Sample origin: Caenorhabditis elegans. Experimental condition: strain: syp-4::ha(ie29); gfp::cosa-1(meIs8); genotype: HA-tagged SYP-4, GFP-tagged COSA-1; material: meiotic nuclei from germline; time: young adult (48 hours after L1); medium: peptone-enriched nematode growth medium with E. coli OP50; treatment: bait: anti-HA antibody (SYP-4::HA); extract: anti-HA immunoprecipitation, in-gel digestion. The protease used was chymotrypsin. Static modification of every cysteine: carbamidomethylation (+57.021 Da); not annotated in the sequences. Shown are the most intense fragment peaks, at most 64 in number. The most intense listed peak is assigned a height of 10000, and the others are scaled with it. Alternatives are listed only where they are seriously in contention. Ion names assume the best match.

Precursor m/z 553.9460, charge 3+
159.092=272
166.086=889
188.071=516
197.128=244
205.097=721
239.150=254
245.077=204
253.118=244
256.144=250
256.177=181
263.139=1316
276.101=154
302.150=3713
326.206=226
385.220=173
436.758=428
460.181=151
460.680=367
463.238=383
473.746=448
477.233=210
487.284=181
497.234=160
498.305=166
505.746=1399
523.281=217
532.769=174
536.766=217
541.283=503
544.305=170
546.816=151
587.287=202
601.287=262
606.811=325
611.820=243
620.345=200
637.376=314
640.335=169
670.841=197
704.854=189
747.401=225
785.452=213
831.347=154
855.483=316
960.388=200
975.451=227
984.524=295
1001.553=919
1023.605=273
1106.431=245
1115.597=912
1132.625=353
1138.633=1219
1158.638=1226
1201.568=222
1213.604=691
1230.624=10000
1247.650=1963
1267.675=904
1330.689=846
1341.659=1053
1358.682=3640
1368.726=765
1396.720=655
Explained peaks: y(1) +W at 205.097 | y(2) +P at 302.150 | b(2) +VR at 256.177 | b(3) +E at 385.220 | b(4) +I at 498.305 | b(7)++ +RFA at 436.758 | b(8) +E at 1001.553 | b(9) +N at 1115.597 | b(10) +D at 1230.624 | b(11) +Q at 1358.682 | b(2)-NH3 at 239.150 | b(5)-NH3 at 637.376 | b(7)-NH3 at 855.483 | b(8)-NH3 at 984.524 | b(10)-NH3 at 1213.604 | b(10)-H2O++ at 606.811 | b(11)-NH3 at 1341.659 | b(11)-H2O++ at 670.841 | a(11) at 1330.689 | imm. W at 159.092
Possible peptides:
  VREIRFAENDQPW [high, 99%]
Chemical formula: C74H110N22O22
Calculated monoisotopic mass: 1658.8165 Da
Intensity explained: 57%
Cleavages seen: 9 of 12
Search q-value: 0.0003
Protein: Vitellogenin-6 (vit-6, P18948)
Protein's organism: Caenorhabditis elegans
Precursor neutral mass: 1658.816 Da
Stretches of unproven order: V1-R2, R5-A7